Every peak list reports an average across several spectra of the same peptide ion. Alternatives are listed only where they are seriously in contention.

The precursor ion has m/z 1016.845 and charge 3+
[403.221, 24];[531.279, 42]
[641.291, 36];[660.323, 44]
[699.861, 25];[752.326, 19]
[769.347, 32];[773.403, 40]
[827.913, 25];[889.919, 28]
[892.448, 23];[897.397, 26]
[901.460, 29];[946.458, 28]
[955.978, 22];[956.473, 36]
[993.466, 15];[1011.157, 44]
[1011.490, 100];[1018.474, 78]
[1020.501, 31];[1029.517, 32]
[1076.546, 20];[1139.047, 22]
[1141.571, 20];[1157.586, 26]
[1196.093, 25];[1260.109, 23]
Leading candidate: QQQQQQQLQQQQQQLQQQLEQQQK (99%)
Modifications: none
Calculated monoisotopic mass: 3047.5133 Da
Explained intensity: 75%
Backbone bonds with an ion: 13 of 23
Order not fixed by the main ion series: L8-Q9, Q14-L15, Q22-K24
Marked peaks: {"403.221": "y3+", "531.279": "y4+", "641.291": "b5+", "660.323": "y5+", "699.861": "y11++", "752.326": "b6-NH3+", "769.347": "b6+", "773.403": "y6+", "827.913": "y13++", "897.397": "b7+", "901.460": "y7+", "955.978": "y15++", "956.473": "y15++ M+1", "993.466": "b8-NH3+", "1011.157": "parent-NH3+++", "1011.490": "y8-H2O+", "1029.517": "y8+", "1076.546": "y17++", "1157.586": "y9+", "1196.093": "y19-NH3++", "1260.109": "y20-NH3++"}

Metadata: Source species: Zea mays. Ion dissociation was performed by CID.